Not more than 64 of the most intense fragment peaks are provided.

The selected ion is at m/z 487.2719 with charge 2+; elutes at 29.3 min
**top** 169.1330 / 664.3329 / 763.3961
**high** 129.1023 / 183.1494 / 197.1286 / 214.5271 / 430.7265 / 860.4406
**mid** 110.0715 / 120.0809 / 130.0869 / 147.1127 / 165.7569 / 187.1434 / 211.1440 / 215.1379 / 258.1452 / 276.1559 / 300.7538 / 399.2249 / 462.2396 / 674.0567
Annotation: y1-H2O 129.1023 | y1-NH3 130.0869 | y1 147.1127 | internal PV-CO 169.1330 | a2 183.1494 | internal PV 197.1286 | b2 211.1440 | y2-H2O 258.1452 | y2 276.1559 | internal PVTT 399.2249 | y7 2+ 430.7265 | y3 462.2396 | y5 664.3329 | y6 763.3961 | y7 860.4406
Proposed peptides:
* LPVTTWEK (confidence 99%)
PTMs: none
Precursor error: +1.2 ppm
Explained intensity: 79%
Cleavages seen: 6 of 7
Source protein: Histone-lysine N-methyltransferase 2D (KMT2D, O14686)
Position in protein: 4769-4776
Taxon: Homo sapiens
Residues the ladder does not order: none

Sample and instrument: The sample was prepared from Homo sapiens. Conditions of this sample: material: nuclear extract; genotype: doxycycline-inducible 3xFlag-VCX3A; extract: anti-Flag immunoprecipitate. Digestion of the proteins employed trypsin. Run on Q Exactive HF, fragmented with HCD.